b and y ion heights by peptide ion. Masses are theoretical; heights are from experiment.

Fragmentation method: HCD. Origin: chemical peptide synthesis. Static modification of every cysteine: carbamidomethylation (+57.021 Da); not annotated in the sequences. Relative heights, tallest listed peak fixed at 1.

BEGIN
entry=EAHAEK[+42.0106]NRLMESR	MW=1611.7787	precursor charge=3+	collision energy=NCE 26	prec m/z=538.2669
201.087 0.02 "b2+"
262.151 0.22 "y2+"
338.146 0.16 "b3+"
409.183 0.02 "b4+"
522.234 0.02 "y4+"
602.809 0.38 "y9++"
611.803 0.03 "b10++"
638.327 1.00 "y10++"
676.325 0.19 "b11++"
706.857 0.24 "y11++"
719.841 0.02 "b12++"
END

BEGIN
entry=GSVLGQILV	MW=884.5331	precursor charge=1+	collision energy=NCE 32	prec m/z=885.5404
231.170 0.17 "y2+"
244.129 0.72 "b3+"
344.254 0.07 "y3+"
357.213 0.97 "b4+"
414.235 0.39 "b5+"
542.293 0.96 "b6+"
642.419 0.09 "y6+"
655.377 1.00 "b7+"
768.461 0.16 "b8+"
END

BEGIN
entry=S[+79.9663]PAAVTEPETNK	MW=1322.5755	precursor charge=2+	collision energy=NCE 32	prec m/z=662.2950
147.113 0.22 "y1+"
261.156 0.11 "y2+"
265.058 0.18 "b2+"
336.096 0.31 "b3+"
362.203 0.11 "y3+"
407.133 0.14 "b4+"
578.796 0.06 "y11++"
588.299 0.83 "y5+"
717.341 0.12 "y6+"
818.389 0.71 "y7+"
917.457 0.43 "y8+"
988.495 1.00 "y9+"
1059.532 0.14 "y10+"
END

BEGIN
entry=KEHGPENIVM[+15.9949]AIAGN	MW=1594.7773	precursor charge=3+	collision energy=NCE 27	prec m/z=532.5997
133.061 0.51 "y1+"
190.082 0.32 "y2+"
261.119 0.21 "y3+"
374.203 0.01 "y4+"
395.204 0.01 "b3+"
453.227 0.05 "b8++"
502.762 0.06 "b9++"
576.279 0.28 "b10++"
611.798 1.00 "b11++"
668.340 0.37 "b12++"
703.858 0.25 "b13++"
732.369 0.18 "b14++"
792.363 0.01 "b7+"
905.448 0.01 "b8+"
1004.516 0.03 "b9+"
1222.589 0.02 "b11+"
END